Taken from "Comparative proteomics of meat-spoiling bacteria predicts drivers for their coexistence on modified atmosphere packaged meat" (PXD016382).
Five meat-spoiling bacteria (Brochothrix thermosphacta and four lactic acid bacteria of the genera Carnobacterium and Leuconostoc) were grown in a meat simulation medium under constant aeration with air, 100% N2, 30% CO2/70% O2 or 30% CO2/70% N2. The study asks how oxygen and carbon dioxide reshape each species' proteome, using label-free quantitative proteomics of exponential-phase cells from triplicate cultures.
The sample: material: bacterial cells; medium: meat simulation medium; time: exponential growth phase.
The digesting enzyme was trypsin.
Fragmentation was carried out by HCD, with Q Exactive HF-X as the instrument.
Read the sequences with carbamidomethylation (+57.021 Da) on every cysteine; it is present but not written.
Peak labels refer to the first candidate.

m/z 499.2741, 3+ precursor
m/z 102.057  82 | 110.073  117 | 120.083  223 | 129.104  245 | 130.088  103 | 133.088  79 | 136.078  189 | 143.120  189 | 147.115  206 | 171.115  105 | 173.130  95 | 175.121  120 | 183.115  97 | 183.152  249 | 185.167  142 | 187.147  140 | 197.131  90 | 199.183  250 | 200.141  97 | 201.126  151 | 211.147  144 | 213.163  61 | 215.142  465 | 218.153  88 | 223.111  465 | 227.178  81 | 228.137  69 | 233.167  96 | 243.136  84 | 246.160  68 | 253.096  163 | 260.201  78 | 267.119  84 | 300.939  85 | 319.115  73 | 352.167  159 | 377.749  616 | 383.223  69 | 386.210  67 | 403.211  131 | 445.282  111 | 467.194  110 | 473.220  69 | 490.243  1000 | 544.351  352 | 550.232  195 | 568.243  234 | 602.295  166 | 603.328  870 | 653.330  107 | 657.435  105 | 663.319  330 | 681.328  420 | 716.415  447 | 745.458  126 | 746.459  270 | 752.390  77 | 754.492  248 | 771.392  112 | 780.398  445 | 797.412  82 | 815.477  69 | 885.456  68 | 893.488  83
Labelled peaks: y1 (175.121) | y3 (403.211) | y4 (490.243) | y5 (603.328) | y6 (716.415) | y7 (815.477) | b2 (253.096) | b3 (352.167) | b4 (467.194) | b5 (568.243) | b6 (681.328) | b7 (780.398) | b8 (893.488) | y4-NH3 (473.220) | b5-H2O (550.232) | b6-H2O (663.319) | a6 (653.330) | IS-CO internal (173.130) | IS-H2O internal (183.115) | LV-CO internal (185.167) | TL-CO internal (187.147) | TL-H2O internal (197.131) | II-CO internal (199.183) | IS internal (201.126) | LV internal (213.163) | TL internal (215.142) | II internal (227.178) | imm(H) (110.073)
Candidates, best first:
#1 DHVDTLVIISNNR [0.99]
Modifications: none
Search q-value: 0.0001
Measured neutral mass: 1494.800 Da